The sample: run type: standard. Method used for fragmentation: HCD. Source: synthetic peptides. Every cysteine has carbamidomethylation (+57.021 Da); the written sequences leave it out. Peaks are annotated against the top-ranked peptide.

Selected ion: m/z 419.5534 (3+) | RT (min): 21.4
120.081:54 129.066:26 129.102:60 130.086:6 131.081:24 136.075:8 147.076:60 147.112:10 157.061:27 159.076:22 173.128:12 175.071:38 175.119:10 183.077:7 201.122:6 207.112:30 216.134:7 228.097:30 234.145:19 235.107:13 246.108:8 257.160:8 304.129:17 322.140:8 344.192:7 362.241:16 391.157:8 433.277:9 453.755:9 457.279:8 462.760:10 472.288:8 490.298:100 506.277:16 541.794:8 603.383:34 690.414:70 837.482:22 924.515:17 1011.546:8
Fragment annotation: 147.112 -> y1, 234.145 -> y2, 362.241 -> y3, 433.277 -> y4, 490.298 -> y5, 603.383 -> y6, 690.414 -> y7, 837.482 -> y8, 924.515 -> y9, 462.760 -> y9^2, 1011.546 -> y10, 506.277 -> y10^2, 541.794 -> y11^2, 175.071 -> b2, 246.108 -> b3, 129.102 -> y1-H2O, 130.086 -> y1-NH3, 216.134 -> y2-H2O, 472.288 -> y5-H2O, 453.755 -> y9-H2O^2, 157.061 -> b2-H2O, 228.097 -> b3-H2O, 147.076 -> a2, 129.066 -> int GA, 131.081 -> int SA-CO, 159.076 -> int SA, 173.128 -> int SI-CO, 201.122 -> int SI, 207.112 -> int SF-CO, 235.107 -> int SF, 257.160 -> int GAK, 304.129 -> int SSF-H2O, 322.140 -> int SSF, 344.192 -> int GAKS, 120.081 -> immonium F
Peptide call: SSASSFSIGAKSK
Posterior probability: 99%
Also possible: n/a
Modifications: none; Chemical formula: C53H89N15O20; Calculated mass: 1255.6408 Da; Mass error: -2.0 ppm; Neutral mass: 1255.638 Da; Order taken from the database: none